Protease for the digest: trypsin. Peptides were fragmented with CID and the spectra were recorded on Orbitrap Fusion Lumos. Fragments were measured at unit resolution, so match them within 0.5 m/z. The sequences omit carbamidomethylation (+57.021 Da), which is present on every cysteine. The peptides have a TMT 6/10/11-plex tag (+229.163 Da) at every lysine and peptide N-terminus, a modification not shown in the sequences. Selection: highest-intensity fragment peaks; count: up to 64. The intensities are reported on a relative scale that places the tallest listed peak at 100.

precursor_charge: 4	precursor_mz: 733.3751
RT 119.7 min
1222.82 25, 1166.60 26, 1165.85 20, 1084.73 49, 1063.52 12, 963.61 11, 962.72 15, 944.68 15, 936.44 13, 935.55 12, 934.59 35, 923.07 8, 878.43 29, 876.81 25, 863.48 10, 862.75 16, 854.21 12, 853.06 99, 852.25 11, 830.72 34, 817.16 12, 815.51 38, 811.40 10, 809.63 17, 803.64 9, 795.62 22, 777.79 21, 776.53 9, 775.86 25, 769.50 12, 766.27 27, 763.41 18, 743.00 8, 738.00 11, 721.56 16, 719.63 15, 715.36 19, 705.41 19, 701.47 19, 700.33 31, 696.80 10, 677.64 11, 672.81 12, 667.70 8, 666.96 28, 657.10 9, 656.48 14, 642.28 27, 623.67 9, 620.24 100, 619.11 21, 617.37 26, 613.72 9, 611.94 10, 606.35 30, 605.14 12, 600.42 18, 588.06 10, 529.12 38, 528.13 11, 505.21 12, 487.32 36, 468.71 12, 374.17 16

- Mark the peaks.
    374.17 y3
  487.32 y4
  600.42 y5
  617.37 b9++
  666.96 b10++
  763.41 y6
  795.62 b12++
  853.06 b13++
  878.43 y7
  934.59 b14++
  936.44 b6
  1063.52 y9
  1084.73 b17++
  1222.82 b19++

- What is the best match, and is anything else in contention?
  {"DILDHLPAEVQEDYGQDYILAQR": 0.99}

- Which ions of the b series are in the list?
  b6, b9, b10, b12, b13, b14, b17 and b19.